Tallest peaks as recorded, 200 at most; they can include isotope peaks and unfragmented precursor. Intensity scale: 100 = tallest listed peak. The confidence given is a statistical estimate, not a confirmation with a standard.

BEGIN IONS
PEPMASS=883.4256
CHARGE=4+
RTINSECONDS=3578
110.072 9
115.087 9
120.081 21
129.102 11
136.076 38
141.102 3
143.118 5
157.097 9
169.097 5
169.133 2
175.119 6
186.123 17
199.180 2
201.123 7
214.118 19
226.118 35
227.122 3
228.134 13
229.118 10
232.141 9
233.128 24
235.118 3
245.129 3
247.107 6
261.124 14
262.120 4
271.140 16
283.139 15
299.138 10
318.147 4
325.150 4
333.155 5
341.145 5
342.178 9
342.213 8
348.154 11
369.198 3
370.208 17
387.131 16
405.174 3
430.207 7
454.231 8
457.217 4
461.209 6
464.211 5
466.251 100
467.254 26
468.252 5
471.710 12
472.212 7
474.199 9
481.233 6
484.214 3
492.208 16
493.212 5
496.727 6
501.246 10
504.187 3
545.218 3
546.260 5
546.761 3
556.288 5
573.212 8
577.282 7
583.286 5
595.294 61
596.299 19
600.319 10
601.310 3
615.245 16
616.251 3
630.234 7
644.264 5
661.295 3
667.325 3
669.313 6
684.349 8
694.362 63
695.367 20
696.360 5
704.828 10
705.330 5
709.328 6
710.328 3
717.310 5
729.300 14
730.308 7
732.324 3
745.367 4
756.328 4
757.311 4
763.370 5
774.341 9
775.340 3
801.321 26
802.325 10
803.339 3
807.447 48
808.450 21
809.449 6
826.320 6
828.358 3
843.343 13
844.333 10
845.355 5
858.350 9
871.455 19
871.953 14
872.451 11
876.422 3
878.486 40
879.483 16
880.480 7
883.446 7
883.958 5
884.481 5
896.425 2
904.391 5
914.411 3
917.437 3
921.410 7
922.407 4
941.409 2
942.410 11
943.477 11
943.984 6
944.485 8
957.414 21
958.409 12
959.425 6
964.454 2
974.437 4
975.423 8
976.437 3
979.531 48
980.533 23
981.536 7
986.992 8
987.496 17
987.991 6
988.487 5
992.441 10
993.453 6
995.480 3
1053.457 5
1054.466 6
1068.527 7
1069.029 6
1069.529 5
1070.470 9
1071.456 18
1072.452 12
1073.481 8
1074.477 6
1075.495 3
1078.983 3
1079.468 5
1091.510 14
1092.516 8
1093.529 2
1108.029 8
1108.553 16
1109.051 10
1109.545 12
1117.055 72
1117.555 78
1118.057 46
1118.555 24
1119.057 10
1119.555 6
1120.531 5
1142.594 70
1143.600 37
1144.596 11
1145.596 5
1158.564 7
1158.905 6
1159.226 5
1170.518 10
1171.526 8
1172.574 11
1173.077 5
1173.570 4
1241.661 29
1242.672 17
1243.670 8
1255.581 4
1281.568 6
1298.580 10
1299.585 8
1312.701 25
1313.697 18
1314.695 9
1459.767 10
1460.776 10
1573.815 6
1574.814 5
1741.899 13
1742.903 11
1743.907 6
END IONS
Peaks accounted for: H immonium = 110.07 | F immonium = 120.08 | int GV-CO = 129.10 | Y immonium = 136.08 | int PA-CO = 141.10 | int GV = 157.10 | int PA = 169.10 | y1 = 175.12 | int VN-CO = 186.12 | a2 = 201.12 | int VN = 214.12 | int QP = 226.12 | int QP 13C = 227.12 | int VQ = 228.13 | b2 = 229.12 | y2 = 232.14 | int PY-CO = 233.13 | int PH = 235.12 | int PY = 261.12 | int NF = 262.12 | int GVN = 271.14 | int PAN = 283.14 | int ANF = 333.16 | int NVQ = 342.18 | int PYS = 348.15 | y3 = 369.20 | int GVNV = 370.21 | int PQ[+0.9840]C[+57.0215] = 387.13 | int PYSG = 405.17 | int PANF = 430.21 | int WGVN = 457.22 | y4 = 466.25 | y4 13C = 467.25 | int PYSGS = 492.21 | int PYSGS 13C = 493.21 | int PANFA = 501.25 | int PQ[+0.9840]C[+57.0215]W = 573.21 | y5-H2O = 577.28 | y5 = 595.29 | y5 13C = 596.30 | b5 = 615.25 | b5 13C = 616.25 | int PQ[+0.9840]C[+57.0215]WG = 630.23 | y6 = 694.36 | y6 13C = 695.37 | int PQ[+0.9840]C[+57.0215]WGV = 729.30 | int PQ[+0.9840]C[+57.0215]WGV 13C = 730.31 | b6 = 801.32 | b6 13C = 802.33 | y7 = 807.45 | y7 13C = 808.45 | y7 13C2 = 809.45 | b7 = 858.35 | y16 2+ = 871.46 | y16 2+ 13C = 871.95 | y16 2+ 13C2 = 872.45 | y8 = 878.49 | y8 13C = 879.48 | y8 13C2 = 880.48 | y18 2+ = 943.48 | y18 2+ 13C = 943.98 | y18 2+ 13C2 = 944.49 | b8 = 957.41 | b8 13C = 958.41 | y9 = 979.53 | y9 13C = 980.53 | y9 13C2 = 981.54 | y19 2+ = 986.99 | y19 2+ 13C = 987.50 | y19 2+ 13C2 = 987.99 | y19 2+ 13C3 = 988.49 | y20 2+ = 1068.53 | y20 2+ 13C = 1069.03 | y20 2+ 13C2 = 1069.53 | b9 = 1071.46 | b9 13C = 1072.45 | y21 2+ = 1117.06 | y21 2+ 13C = 1117.56 | y21 2+ 13C2 = 1118.06 | y21 2+ 13C3 = 1118.56 | y10 = 1142.59 | y10 13C = 1143.60 | y10 13C2 = 1144.60 | y10 13C3 = 1145.60 | b10 = 1170.52 | b10 13C = 1171.53 | y22-NH3 2+ = 1172.57 | y22-NH3 2+ 13C = 1173.08 | y22-NH3 2+ 13C2 = 1173.57 | y11 = 1241.66 | y11 13C = 1242.67 | y11 13C2 = 1243.67 | b11 = 1298.58 | b11 13C = 1299.59 | y12 = 1312.70 | y12 13C = 1313.70 | y12 13C2 = 1314.70 | y13 = 1459.77 | y13 13C = 1460.78 | y14 = 1573.82 | y14 13C = 1574.81 | y16 = 1741.90 | y16 13C = 1742.90 | y16 13C2 = 1743.91
Ranked matches:
1. LDPQ[+0.9840]C[+57.0215]WGVNVQPYSGSPANFAVYTALVEPHGR (0.99)
Molecular formula: C159H232N42O48S; Calculated mass: 3529.6725 Da; Mass error: +0.2 ppm; Explained intensity: 76%; Source protein: Serine hydroxymethyltransferase, cytosolic (SHMT1, P34896); Species: Homo sapiens

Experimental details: Material from Homo sapiens was analysed. Cleaved with trypsin. Fragmentation | HCD.